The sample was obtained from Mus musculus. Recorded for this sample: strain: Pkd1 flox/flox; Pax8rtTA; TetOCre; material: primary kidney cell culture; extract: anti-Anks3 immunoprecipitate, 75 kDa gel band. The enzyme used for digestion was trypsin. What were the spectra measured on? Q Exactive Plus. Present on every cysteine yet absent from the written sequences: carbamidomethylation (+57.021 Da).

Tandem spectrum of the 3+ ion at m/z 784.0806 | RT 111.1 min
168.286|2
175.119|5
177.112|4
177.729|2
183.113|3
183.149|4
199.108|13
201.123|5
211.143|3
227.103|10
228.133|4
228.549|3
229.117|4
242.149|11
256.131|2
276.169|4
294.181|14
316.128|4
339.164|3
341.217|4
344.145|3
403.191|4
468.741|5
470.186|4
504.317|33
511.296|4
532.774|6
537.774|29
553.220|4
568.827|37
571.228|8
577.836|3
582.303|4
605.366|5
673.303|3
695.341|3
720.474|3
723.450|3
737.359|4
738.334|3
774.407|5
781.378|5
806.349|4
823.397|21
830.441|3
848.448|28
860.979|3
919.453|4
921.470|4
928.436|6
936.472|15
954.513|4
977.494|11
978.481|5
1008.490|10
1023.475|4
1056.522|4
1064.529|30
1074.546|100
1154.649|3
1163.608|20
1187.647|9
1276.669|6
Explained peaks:
internal LP-CO: 183.149
internal TP: 199.108
internal LP: 211.143
internal PE: 227.103
internal QV: 228.133
internal QI: 242.149
y2-H2O: 276.169
y2: 294.181
b6-H2O++: 339.164
internal IQV: 341.217
b7-H2O++: 403.191
b8++: 468.741
internal PEGGE: 470.186
y4: 504.317
b9++: 532.774
y10++: 537.774
b10++: 582.303
y5: 605.366
b6: 695.341
y7-NH3: 774.407
b7: 823.397
y8-H2O: 830.441
y8: 848.448
b8-NH3: 919.453
b8: 936.472
y9: 977.494
y10-H2O: 1056.522
b9: 1064.529
y10: 1074.546
b10: 1163.608
y11: 1187.647
b11: 1276.669
Proposed peptide: KYSTNTQIQVLPEGGETPIFK [0.99]
Mods: none | Molecular formula: C106H168N26O34 | Theoretical neutral mass: 2349.2216 Da | Share of listed intensity explained: 73% | Backbone bonds with an ion: 11 of 20 | Protein's organism: Mus musculus | Specificity: one end was not made by the enzyme